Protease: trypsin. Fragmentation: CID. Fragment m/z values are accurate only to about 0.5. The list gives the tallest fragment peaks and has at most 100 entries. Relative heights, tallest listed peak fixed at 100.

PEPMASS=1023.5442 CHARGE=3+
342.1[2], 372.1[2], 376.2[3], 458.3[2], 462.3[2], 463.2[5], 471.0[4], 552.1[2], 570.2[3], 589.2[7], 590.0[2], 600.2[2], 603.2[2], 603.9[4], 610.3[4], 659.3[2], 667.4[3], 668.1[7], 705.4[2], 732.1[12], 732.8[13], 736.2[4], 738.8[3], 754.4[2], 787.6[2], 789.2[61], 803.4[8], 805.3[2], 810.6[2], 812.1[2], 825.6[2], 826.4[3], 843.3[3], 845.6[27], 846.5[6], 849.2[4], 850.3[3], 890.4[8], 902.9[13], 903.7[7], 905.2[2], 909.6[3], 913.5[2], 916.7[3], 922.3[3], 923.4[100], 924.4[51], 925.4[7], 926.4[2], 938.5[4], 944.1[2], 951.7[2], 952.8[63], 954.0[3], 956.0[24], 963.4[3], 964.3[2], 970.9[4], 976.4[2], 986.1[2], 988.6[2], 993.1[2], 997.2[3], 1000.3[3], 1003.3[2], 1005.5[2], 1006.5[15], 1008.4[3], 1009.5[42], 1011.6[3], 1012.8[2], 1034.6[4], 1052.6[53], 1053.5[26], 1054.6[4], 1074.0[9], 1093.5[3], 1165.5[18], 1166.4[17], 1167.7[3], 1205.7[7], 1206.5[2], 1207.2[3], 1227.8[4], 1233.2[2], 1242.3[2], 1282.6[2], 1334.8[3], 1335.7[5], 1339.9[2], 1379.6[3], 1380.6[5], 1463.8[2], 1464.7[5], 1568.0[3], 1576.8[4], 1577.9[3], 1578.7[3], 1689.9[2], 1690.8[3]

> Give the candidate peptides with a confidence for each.
[TMT6plex]-EVMFLNELEEILDVIEPSEFSK[TMT6plex] 0.99

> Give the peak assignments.
376.2: y1, 458.3: b2, 463.2: y2, 589.2: b3, 590.0: b3 isotope, 610.3: y3, 732.8: b10++, 789.2: b11++, 803.4: y12++, 826.4: y5, 845.6: b12++, 902.9: b13++, 923.4: y6, 924.4: y6 isotope, 952.8: b14++, 963.4: b6, 964.3: b6 isotope, 1009.5: b15++, 1052.6: y7, 1074.0: b16++, 1165.5: y8 or b18++, 1205.7: b8, 1334.8: b9, 1379.6: y10, 1463.8: b10, 1576.8: b11, 1577.9: b11 isotope, 1689.9: b12